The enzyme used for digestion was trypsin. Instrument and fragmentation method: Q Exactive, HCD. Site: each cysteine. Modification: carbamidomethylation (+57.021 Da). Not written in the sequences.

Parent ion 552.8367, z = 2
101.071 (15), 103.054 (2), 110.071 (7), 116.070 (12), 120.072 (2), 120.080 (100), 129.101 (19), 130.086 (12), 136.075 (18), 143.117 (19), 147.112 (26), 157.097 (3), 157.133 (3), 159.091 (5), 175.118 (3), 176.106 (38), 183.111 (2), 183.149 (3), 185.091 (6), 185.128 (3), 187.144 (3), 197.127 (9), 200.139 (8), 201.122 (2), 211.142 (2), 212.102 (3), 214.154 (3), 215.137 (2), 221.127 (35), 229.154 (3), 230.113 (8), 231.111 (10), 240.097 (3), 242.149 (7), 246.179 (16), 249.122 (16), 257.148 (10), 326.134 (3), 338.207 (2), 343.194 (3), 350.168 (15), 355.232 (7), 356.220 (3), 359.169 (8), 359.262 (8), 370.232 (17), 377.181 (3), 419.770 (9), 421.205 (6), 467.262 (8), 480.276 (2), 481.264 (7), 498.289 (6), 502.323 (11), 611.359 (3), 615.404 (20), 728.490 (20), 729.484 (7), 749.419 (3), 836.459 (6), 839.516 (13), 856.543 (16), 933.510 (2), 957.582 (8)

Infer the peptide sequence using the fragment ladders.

Neutral mass 1103.659 Da (precursor m/z 552.8367, 2+).

In the y series, reading runs from the C-terminus and begins at water plus a proton (19.018):
y1 147.112: +128.094 = K
y2 246.179: +99.067 = V
y3 359.262: +113.083 = L/I
y4 502.323: +143.061 = E(+14.02)
y5 615.404: +113.081 = L/I
y6 728.490: +113.086 = L/I
y7 856.543: +128.053 = Q
y8 957.582: +101.039 = T
Final y -> MH+: 147.08 = F

The b ions, taken from the N-terminus, build up from a proton (1.007):
b2 249.122: +248.115 = a gap that could be F + T
b3 377.181: +128.059 = Q

Match = FTQLLE(+14.02)IVK, mass (calc.) = 1103.659 Da. Telling L from I takes more than these masses.

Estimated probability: 0.90
Assigned peaks: {"Imm-F": 120.080, "a2": 221.127, "y1": 147.112, "y5": 615.404, "y6": 728.490, "y1-H2O": 129.101, "internal-LLE(+14.02)": 370.232, "y2": 246.179, "y7": 856.543, "b2": 249.122, "Imm-Q": 101.071, "y7-NH3": 839.516, "y1-NH3": 130.086, "y4": 502.323, "internal-LE(+14.02)": 257.148, "b2-H2O": 231.111, "y7-H2O^2": 419.770, "b3-H2O": 359.169, "y8": 957.582, "y3": 359.262, "internal-TQ": 230.113, "internal-QL": 242.149, "internal-QLL": 355.232, "internal-QLLE(+14.02)": 498.289, "internal-TQ-H2O": 212.102, "internal-TQL": 343.194, "internal-QL-CO": 214.154, "b3": 377.181, "y2-NH3": 229.154}